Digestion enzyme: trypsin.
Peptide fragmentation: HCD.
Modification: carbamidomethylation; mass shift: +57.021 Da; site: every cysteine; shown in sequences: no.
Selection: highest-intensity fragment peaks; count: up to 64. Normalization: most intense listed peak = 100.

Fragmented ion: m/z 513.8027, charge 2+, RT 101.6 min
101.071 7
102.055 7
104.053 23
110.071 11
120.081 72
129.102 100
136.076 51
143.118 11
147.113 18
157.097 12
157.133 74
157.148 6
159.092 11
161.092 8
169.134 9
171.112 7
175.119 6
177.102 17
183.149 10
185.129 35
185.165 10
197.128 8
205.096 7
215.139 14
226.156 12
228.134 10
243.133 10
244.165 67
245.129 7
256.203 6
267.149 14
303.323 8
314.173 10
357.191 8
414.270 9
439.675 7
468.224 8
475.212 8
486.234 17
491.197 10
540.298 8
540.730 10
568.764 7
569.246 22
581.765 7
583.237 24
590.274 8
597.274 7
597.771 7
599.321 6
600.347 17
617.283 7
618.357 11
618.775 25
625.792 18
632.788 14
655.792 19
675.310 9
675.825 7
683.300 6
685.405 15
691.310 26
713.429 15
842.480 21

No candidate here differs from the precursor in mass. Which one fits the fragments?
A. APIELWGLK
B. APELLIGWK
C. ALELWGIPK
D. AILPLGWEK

Choice C (ALELWGIPK). Counting the matched b and y ions gives 1 for A, 1 for B, 8 for C and 3 for D.

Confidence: 99%
Ion assignments: imm(E) at 102.055, y1-H2O at 129.102, y1 at 147.113, a2 at 157.133, imm(W) at 159.092, b2 at 185.129, y2-H2O at 226.156, y2 at 244.165, b3 at 314.173, internal-LWG at 357.191, y4 at 414.270, internal-ELWG at 486.234, y5 at 600.347, y6 at 713.429, y7 at 842.480